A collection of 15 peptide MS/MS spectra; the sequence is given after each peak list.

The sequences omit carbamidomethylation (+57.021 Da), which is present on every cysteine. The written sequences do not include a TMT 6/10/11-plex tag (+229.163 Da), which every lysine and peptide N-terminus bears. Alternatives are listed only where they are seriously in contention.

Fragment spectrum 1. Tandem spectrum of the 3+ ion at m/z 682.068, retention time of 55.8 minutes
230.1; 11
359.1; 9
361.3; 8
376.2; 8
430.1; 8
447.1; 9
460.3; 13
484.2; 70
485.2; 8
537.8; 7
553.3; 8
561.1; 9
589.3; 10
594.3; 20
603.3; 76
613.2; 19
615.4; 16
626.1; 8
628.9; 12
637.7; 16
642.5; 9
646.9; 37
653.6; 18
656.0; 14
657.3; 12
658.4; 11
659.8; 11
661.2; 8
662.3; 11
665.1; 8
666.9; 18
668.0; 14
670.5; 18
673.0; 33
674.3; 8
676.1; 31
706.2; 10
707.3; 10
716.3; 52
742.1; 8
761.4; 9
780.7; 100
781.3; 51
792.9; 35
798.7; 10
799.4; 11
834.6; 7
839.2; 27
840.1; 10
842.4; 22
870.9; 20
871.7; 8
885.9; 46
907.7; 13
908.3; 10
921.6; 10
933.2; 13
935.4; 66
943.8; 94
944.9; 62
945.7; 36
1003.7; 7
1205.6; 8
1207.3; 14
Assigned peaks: 361.3 is b1 | 460.3 is b2 | 484.2 is y4 | 485.2 is y4 isotope | 561.1 is b3 | 594.3 is b7-H2O 2+ | 603.3 is b7 2+ | 613.2 is y5 | 642.5 is y9 2+ | 674.3 is b4 | 676.1 is precursor-H2O 3+ | 707.3 is b9-H2O 2+ | 716.3 is b9 2+ | 742.1 is y6 or y11 2+ | 761.4 is b5 | 780.7 is b10 2+ | 792.9 is y12 2+ | 839.2 is y7 | 840.1 is y7 isotope | 842.4 is y13 2+ | 885.9 is b12 2+ | 935.4 is b13 2+ | 1205.6 is b7
Best hit: MVTLSSKPEEPLVR [0.99]
Monoisotopic mass: 2043.1804 Da

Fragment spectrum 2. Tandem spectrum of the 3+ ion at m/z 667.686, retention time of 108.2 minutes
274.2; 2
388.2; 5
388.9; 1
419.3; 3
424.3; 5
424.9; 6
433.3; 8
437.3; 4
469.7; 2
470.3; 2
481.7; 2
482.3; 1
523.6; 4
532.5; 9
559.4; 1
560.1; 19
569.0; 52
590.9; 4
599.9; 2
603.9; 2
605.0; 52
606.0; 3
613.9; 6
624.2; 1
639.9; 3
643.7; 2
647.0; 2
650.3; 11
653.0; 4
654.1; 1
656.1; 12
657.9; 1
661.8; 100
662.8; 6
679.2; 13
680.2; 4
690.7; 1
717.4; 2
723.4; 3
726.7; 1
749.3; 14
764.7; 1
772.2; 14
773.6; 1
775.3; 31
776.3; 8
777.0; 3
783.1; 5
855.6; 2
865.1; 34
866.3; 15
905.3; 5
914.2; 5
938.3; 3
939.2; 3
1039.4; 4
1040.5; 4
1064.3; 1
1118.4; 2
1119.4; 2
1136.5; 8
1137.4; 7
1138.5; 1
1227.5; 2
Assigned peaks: 274.2 is y2 | 388.2 is y6 2+ | 469.7 is y7 2+ | 532.5 is b7 2+ | 560.1 is y9-H2O 2+ or y9-NH3 2+ | 569.0 is y9 2+ | 605.0 is b8-H2O 2+ | 613.9 is b8 2+ | 679.2 is b4 | 680.2 is b4 isotope | 717.4 is b10-H2O 2+ | 775.3 is y6 | 776.3 is y6 isotope | 865.1 is b5 | 866.3 is b5 isotope | 938.3 is y7 | 1039.4 is y8 | 1136.5 is y9
Best hit: TFSNWPTYPQLYVR [0.99]
Monoisotopic mass: 2000.0359 Da

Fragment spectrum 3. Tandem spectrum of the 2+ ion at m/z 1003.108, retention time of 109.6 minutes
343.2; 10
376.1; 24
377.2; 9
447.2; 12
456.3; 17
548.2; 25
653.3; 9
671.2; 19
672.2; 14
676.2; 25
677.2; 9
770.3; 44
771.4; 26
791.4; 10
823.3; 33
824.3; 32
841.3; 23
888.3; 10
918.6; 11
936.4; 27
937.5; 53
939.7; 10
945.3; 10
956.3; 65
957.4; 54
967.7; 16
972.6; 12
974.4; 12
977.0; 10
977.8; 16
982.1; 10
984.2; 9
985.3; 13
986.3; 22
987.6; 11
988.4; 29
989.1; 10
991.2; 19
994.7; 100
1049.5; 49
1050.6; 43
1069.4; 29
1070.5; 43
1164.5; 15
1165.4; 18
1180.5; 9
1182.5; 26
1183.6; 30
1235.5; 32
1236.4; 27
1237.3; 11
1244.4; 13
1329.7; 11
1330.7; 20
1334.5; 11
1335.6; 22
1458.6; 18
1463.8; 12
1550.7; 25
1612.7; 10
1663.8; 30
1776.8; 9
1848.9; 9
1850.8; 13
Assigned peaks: 343.2 is b1 | 376.1 is y1 | 377.2 is y1 isotope | 447.2 is y2 | 456.3 is b2 | 548.2 is y3 | 653.3 is b4-H2O | 671.2 is b4 | 676.2 is y4 | 677.2 is y4 isotope | 770.3 is b5 | 771.4 is b5 isotope | 823.3 is y5 | 841.3 is b6 | 936.4 is y6 | 956.3 is b7 | 1049.5 is y7 | 1069.4 is b8 | 1164.5 is y8 | 1182.5 is b9 | 1235.5 is y9 | 1236.4 is y9 isotope | 1329.7 is b10 | 1334.5 is y10 | 1612.7 is b13-NH3
Best hit: LLSQVADILFQTAK [0.99]
Monoisotopic mass: 2004.2025 Da

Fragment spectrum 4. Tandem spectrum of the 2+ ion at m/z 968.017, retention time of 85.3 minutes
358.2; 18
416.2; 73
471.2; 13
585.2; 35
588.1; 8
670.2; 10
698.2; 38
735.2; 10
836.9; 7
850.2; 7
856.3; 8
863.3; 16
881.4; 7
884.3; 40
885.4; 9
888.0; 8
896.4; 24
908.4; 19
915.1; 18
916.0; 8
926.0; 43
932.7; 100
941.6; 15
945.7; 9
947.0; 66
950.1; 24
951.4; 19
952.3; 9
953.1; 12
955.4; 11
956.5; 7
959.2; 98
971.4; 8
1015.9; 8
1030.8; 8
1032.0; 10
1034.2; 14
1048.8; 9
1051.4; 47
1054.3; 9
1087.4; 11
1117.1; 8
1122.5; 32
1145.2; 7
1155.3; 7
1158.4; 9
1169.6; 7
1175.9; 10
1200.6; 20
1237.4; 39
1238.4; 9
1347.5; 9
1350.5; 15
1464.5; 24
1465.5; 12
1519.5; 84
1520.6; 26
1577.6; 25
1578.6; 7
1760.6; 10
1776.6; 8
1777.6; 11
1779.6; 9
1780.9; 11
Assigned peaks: 358.2 is b1 | 416.2 is y4 | 471.2 is b2 | 585.2 is b3 | 588.1 is y6 | 670.2 is a4 | 698.2 is b4 | 735.2 is y7 | 856.3 is a5 | 863.3 is y8 | 884.3 is b5 | 885.4 is b5 isotope | 959.2 is precursor-H2O 2+ | 971.4 is b6 | 1034.2 is y10-NH3 | 1051.4 is y10 | 1054.3 is b7-H2O | 1200.6 is b8 | 1237.4 is y11 | 1238.4 is y11 isotope | 1347.5 is b9 | 1350.5 is y12 | 1464.5 is y13 | 1465.5 is y13 isotope | 1519.5 is b11 | 1520.6 is b11 isotope | 1577.6 is y14 | 1578.6 is y14 isotope | 1760.6 is b14
Best hit: QLNLWSTQFGDAGLR [0.99]
Monoisotopic mass: 1934.0213 Da

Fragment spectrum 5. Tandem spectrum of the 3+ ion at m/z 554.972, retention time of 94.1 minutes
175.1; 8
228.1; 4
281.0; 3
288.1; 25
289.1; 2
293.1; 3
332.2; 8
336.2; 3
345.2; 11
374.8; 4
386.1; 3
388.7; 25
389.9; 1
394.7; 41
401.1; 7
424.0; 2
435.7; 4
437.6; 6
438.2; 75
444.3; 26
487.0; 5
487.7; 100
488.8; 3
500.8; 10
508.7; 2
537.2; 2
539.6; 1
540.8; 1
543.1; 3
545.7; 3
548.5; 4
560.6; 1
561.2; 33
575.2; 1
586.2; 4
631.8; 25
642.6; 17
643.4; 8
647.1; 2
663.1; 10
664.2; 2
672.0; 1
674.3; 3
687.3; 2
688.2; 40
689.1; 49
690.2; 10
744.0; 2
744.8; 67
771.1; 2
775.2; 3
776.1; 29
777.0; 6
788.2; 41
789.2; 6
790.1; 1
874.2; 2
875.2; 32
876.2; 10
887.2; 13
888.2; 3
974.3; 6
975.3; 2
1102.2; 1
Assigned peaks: 281.0 is y4 2+ | 288.1 is y2 | 345.2 is y5 2+ | 388.7 is b4 2+ | 394.7 is y6 2+ | 401.1 is y3 | 438.2 is b5 2+ | 444.3 is y7 2+ | 487.7 is b6 2+ | 500.8 is y8 2+ | 561.2 is y4 | 631.8 is b8 2+ | 663.1 is b3 | 664.2 is b3 isotope | 688.2 is b9 2+ | 689.1 is y5 | 690.2 is y5 isotope | 744.8 is b10 2+ | 776.1 is b4 | 777.0 is b4 isotope | 788.2 is y6 | 789.2 is y6 isotope | 875.2 is b5 | 876.2 is b5 isotope | 887.2 is y7 | 888.2 is y7 isotope | 974.3 is b6 | 975.3 is b6 isotope
Best hit: CSWLVVQCLLR [0.99]
Monoisotopic mass: 1661.8948 Da

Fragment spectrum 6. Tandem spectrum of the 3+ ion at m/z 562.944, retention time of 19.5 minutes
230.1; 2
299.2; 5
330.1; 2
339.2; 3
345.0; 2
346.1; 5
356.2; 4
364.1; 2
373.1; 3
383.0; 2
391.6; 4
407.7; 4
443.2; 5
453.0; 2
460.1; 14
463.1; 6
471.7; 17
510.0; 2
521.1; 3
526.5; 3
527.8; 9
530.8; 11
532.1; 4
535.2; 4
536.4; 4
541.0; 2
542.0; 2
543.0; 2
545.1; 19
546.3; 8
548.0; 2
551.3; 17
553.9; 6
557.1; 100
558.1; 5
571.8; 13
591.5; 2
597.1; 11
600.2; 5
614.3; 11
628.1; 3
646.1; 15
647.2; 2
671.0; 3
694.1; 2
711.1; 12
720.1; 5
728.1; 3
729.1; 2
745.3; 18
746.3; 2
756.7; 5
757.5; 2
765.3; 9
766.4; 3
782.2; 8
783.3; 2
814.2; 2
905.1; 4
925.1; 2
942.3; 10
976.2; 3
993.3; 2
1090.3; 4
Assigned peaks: 299.2 is y5 2+ | 346.1 is y3 | 356.2 is y6 2+ | 391.6 is y7 2+ | 460.1 is y4 | 471.7 is y8 2+ | 521.1 is y9 2+ | 545.1 is b3 | 546.3 is b3 isotope | 557.1 is precursor-H2O 3+ | 571.8 is y10 2+ | 597.1 is y5 | 614.3 is b9 2+ | 628.1 is b4-H2O | 646.1 is b4 | 647.2 is b4 isotope | 711.1 is y6 | 745.3 is b5 | 746.3 is b5 isotope | 756.7 is b12 2+ | 765.3 is y7-NH3 | 766.4 is y7-NH3 isotope | 782.2 is y7 | 783.3 is y7 isotope | 942.3 is y8 | 1090.3 is b8
Best hit: SLDTVCANHNNGR [0.99]
Monoisotopic mass: 1685.8107 Da

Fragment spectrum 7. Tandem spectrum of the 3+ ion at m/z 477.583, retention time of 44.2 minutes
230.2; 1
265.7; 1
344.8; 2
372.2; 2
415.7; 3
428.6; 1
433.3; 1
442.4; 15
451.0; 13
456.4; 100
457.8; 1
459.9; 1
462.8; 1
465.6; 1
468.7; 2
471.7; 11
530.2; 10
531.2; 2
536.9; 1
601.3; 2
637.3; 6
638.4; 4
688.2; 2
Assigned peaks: 344.8 is y6 2+ | 372.2 is b5 2+ | 442.4 is b7-H2O 2+ | 451.0 is b7 2+ | 530.2 is y4 | 531.2 is y4 isotope
Best hit: ELEAASAPEER [0.90]
Monoisotopic mass: 1429.7252 Da

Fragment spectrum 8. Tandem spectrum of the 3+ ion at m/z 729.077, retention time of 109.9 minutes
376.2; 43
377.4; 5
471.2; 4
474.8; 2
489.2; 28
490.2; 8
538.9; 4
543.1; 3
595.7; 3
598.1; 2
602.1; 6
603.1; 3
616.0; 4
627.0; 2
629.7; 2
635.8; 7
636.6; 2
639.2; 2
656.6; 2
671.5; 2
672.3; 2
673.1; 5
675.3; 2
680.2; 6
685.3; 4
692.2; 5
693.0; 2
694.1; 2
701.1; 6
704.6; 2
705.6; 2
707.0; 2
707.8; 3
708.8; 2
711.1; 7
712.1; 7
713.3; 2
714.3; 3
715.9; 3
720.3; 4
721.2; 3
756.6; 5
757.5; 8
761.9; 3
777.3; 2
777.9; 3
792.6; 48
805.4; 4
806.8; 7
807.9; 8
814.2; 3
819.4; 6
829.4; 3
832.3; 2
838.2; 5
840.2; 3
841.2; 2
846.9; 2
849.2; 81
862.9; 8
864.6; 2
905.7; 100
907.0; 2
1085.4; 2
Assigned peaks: 376.2 is y1 | 377.4 is y1 isotope | 489.2 is y2 | 490.2 is y2 isotope | 602.1 is y3 | 673.1 is y4 | 792.6 is b12 2+ | 849.2 is b13 2+ | 905.7 is b14 2+
Best hit: GQEDLTSYFLEALLK [0.90]
Monoisotopic mass: 2184.2084 Da

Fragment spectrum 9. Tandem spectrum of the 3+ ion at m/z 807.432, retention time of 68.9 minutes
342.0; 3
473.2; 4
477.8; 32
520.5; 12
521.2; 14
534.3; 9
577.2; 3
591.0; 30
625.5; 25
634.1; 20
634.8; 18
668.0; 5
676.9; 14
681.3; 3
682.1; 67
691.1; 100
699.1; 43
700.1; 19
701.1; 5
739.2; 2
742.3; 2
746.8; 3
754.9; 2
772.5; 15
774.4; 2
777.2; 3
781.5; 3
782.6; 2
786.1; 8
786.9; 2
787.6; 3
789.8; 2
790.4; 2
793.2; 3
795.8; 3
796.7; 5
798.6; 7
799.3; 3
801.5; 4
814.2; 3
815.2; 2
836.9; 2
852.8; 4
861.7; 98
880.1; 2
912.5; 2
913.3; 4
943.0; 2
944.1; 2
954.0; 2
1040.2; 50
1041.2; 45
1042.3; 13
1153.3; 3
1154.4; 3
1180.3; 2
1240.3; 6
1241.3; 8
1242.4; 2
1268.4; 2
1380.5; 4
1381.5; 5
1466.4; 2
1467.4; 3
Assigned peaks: 477.8 is b7 2+ | 521.2 is y9 2+ | 534.3 is b8 2+ | 577.2 is y10 2+ | 591.0 is b9 2+ | 625.5 is b10-H2O 2+ | 634.1 is b10 2+ | 676.9 is y12 2+ | 691.1 is b11 2+ | 699.1 is y6 | 700.1 is y6 isotope | 739.2 is b12 2+ | 742.3 is b5 | 814.2 is y7 | 815.2 is y7 isotope | 861.7 is b14 2+ | 943.0 is y8 | 944.1 is y8 isotope | 1040.2 is y9 | 1153.3 is y10 | 1154.4 is y10 isotope | 1240.3 is y11 | 1380.5 is b11 | 1466.4 is y13
Best hit: RTSPAPDILSLPEDPCLGPR [0.90]
Monoisotopic mass: 2419.2732 Da

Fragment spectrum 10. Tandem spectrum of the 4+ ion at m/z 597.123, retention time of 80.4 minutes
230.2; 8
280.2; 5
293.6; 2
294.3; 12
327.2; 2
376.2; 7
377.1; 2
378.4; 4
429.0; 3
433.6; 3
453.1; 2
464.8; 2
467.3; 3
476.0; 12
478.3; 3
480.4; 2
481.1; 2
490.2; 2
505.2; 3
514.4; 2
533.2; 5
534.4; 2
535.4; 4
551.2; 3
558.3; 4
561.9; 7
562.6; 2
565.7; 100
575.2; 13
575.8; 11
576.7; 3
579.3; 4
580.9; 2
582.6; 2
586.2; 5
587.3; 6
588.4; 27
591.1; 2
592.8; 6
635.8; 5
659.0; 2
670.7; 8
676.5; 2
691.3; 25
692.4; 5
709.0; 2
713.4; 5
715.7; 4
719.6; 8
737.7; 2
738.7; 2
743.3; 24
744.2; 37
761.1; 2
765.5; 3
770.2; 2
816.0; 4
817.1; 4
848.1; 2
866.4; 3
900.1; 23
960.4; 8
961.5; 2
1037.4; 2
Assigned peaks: 294.3 is b1 2+ | 376.2 is y1 | 377.1 is y1 isotope | 476.0 is b7 3+ | 505.2 is y2 | 565.7 is b10 3+ | 587.3 is b1 | 670.7 is b12 3+ | 691.3 is y3 | 692.4 is y3 isotope | 713.4 is b7 2+ | 765.5 is y9 2+ | 816.0 is y10 2+ | 900.1 is y12 2+ | 960.4 is y6 | 961.5 is y6 isotope
Best hit: KPATVLKPGDWEK [0.99]
Monoisotopic mass: 2384.4603 Da

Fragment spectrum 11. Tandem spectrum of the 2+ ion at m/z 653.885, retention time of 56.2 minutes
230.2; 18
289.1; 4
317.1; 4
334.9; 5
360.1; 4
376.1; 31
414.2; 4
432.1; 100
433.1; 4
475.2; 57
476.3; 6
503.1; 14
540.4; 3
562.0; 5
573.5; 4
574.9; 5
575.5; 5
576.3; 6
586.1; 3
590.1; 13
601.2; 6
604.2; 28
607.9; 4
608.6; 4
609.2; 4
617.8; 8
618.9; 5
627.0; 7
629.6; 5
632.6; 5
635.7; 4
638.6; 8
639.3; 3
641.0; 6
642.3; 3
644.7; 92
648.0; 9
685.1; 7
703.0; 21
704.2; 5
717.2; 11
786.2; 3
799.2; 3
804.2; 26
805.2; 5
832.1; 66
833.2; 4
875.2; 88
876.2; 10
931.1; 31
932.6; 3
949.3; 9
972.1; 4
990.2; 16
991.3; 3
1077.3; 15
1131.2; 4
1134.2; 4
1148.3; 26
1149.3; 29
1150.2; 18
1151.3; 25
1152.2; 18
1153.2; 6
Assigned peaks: 317.1 is b1 | 376.1 is y1 | 432.1 is b2 | 433.1 is b2 isotope | 475.2 is y2 | 476.3 is y2 isotope | 503.1 is b3 | 586.1 is y3-H2O | 590.1 is b4 | 604.2 is y3 | 644.7 is precursor-H2O 2+ | 685.1 is b5-H2O | 703.0 is b5 | 704.2 is b5 isotope | 717.2 is y4 | 786.2 is y5-H2O | 804.2 is y5 | 805.2 is y5 isotope | 832.1 is b6 | 833.2 is b6 isotope | 875.2 is y6 | 876.2 is y6 isotope | 931.1 is b7 | 990.2 is y7 | 991.3 is y7 isotope
Best hit: SDASLEVK [0.99]
Monoisotopic mass: 1305.7546 Da

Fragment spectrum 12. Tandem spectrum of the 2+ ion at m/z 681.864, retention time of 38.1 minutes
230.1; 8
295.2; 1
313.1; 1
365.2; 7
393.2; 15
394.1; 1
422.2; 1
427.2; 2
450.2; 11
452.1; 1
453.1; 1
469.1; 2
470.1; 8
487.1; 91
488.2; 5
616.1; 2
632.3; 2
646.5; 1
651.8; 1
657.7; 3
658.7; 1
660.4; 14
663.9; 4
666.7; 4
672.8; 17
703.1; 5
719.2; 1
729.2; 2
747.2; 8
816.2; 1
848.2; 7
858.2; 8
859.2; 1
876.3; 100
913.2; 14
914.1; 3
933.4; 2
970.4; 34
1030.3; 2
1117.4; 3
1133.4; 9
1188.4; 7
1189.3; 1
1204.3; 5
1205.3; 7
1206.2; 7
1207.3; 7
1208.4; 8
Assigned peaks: 365.2 is a1 | 393.2 is b1 | 394.1 is b1 isotope | 450.2 is b2 | 470.1 is y5-NH3 | 487.1 is y5 | 488.2 is y5 isotope | 616.1 is y6 | 632.3 is a4 | 660.4 is b4 | 672.8 is precursor-H2O 2+ | 703.1 is y7 | 747.2 is b5 | 858.2 is b6-H2O | 859.2 is b6-H2O isotope | 876.3 is b6 | 913.2 is y9 | 914.1 is y9 isotope | 970.4 is y10 | 1030.3 is b8 | 1117.4 is b9 | 1188.4 is b10 | 1189.3 is b10 isotope
Best hit: YGPLSEPGSAR [0.99]
Monoisotopic mass: 1361.7142 Da

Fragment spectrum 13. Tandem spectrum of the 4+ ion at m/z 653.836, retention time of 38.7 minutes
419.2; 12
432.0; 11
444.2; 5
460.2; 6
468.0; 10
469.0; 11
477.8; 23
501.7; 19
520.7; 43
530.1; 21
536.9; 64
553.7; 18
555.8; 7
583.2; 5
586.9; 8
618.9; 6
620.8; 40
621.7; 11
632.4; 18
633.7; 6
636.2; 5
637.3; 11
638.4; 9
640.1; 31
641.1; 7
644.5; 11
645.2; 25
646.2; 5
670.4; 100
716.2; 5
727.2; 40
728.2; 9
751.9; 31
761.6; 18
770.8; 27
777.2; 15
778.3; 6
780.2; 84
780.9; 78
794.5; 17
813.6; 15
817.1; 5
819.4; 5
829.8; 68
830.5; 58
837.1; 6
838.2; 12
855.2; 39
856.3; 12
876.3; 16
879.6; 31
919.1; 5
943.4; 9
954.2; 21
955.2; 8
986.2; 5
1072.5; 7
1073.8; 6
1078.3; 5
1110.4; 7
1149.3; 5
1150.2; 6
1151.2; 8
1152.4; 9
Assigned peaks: 468.0 is y4 | 477.8 is y9 2+ | 536.9 is b7 2+ | 555.8 is y11 2+ | 583.2 is y5 | 620.8 is b9 2+ | 637.3 is y12 2+ | 640.1 is y6 | 641.1 is y6 isotope | 670.4 is b10 2+ | 727.2 is y7 | 728.2 is y7 isotope | 751.9 is b11 2+ | 770.8 is y15 2+ | 780.2 is b12 2+ | 794.5 is b20 3+ | 813.6 is b21 3+ | 819.4 is y16-H2O 2+ | 829.8 is b13 2+ | 838.2 is y8-NH3 | 855.2 is y8 | 856.3 is y8 isotope | 879.6 is b14 2+ | 943.4 is b15 2+ | 954.2 is y9 | 955.2 is y9 isotope | 1072.5 is b7 | 1110.4 is y11 | 1152.4 is b8-NH3
Best hit: RVQSCPDPAVYGVVQSGDHVGR [0.99]
Monoisotopic mass: 2611.3128 Da

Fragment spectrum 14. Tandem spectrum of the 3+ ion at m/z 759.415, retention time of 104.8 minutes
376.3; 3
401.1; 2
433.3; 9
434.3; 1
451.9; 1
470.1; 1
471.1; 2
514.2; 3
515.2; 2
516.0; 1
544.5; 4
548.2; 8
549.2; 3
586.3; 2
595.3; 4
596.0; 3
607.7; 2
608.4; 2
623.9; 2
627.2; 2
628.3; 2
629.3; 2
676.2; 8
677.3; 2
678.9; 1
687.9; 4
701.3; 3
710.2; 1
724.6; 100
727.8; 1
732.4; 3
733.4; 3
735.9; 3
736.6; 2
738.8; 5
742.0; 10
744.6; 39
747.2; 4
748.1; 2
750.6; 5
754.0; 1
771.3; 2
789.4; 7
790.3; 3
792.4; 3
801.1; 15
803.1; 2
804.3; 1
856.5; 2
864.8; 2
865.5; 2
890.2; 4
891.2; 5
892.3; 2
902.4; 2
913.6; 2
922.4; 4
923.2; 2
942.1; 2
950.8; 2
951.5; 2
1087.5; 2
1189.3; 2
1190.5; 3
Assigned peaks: 376.3 is y1 | 433.3 is y2 | 434.3 is y2 isotope | 548.2 is y3 | 549.2 is y3 isotope | 595.3 is b10 2+ | 676.2 is y4 | 677.3 is y4 isotope | 687.9 is b12 2+ | 701.3 is b5 | 744.6 is b13 2+ | 789.4 is y5 | 790.3 is y5 isotope | 801.1 is b14 2+ | 902.4 is y6 | 922.4 is b16 2+ | 1087.5 is y8
Best hit: ALEGTGTCGIGQILQDGK [0.90]
Monoisotopic mass: 2275.2248 Da

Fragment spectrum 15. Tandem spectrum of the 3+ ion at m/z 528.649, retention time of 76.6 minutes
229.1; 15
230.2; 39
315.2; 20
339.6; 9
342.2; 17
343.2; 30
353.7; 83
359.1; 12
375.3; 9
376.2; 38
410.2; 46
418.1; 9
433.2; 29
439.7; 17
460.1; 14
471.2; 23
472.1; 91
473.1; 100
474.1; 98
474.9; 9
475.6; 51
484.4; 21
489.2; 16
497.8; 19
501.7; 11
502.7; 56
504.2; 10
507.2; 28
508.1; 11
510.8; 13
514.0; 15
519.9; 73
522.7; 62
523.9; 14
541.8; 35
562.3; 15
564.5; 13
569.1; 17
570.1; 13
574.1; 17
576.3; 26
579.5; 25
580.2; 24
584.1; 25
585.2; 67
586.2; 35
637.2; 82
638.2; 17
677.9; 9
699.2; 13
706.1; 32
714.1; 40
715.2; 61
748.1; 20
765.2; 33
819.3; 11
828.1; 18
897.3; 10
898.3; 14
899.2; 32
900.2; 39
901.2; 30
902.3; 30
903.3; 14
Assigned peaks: 353.7 is b4 2+ | 359.1 is b1 or y1-NH3 | 376.2 is y1 | 410.2 is b5 2+ | 433.2 is y2 | 439.7 is y6 2+ | 502.7 is b7 2+ | 522.7 is precursor-H2O 3+ | 569.1 is b3 | 576.3 is b8 2+ | 580.2 is y3 | 637.2 is y4 | 638.2 is y4 isotope | 706.1 is b4 | 765.2 is y5 | 819.3 is b5
Best hit: EPLHLQGFGK [0.99]
Monoisotopic mass: 1582.9237 Da

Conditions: The specimen is from Mus musculus. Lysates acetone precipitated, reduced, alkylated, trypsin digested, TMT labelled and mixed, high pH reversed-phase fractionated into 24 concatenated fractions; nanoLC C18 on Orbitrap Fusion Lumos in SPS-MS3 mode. Proteins were subjected to digestion with trypsin. The data were collected using CID fragmentation. Expect fragment mass errors of up to 0.5 m/z.